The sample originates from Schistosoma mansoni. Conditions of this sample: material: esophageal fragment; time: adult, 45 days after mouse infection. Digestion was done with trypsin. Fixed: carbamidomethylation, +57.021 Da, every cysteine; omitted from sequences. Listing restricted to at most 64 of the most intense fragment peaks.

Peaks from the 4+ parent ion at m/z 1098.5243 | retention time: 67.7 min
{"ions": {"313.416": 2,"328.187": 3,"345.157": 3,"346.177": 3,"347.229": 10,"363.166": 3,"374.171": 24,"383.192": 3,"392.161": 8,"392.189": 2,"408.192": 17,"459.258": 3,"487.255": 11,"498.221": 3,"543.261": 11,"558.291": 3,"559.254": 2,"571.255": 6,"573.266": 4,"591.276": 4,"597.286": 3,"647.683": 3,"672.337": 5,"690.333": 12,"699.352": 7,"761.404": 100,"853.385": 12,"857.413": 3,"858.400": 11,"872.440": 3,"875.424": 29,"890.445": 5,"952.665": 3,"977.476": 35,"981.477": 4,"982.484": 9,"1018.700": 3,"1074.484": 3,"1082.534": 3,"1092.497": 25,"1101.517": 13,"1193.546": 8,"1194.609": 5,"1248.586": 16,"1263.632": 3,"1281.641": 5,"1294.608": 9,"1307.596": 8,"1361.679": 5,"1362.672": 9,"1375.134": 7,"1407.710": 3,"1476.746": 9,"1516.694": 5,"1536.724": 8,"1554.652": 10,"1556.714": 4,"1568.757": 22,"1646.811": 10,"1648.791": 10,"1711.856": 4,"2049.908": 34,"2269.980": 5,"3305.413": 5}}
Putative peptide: FSQLDVNAPEFIPGQPFYYKPEGVISCNTDSEPSTETVK
P(correct): 0.90
Modified residues: only the fixed ones | Theoretical neutral mass: 4390.0627 Da | Precursor mass error: +1.2 ppm | Explained intensity: 68% | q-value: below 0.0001 | From protein: Tr-type G domain-containing protein (G4V5Z8) | Protein's organism: Schistosoma mansoni | Residues whose order the peaks leave open: F1-Q3, L4-D5, V6-A8, P9-E10, P13-K20, P21-V24, S26-C27, P33-E36, T37-K39
Ions assigned:
328.187	internal LDV
345.157	b3-H2O
347.229	y3
363.166	b3
374.171	internal PEF
383.192	internal PEGV
408.192	internal PFY
487.255	internal PEFI
571.255	internal PFYY
573.266	b5-H2O
591.276	b5
597.286	y11²⁺
672.337	b6-H2O
699.352	internal PFYYK
761.404	y7
857.413	b8-H2O
858.400	b8-NH3
872.440	y8-H2O
875.424	b8
890.445	y8
977.476	y9
1074.484	y10-H2O
1092.497	y10
1101.517	b10
1193.546	y11
1248.586	b11
1307.596	y12
1361.679	b12
1362.672	b24²⁺
1554.652	y14
2049.908	y19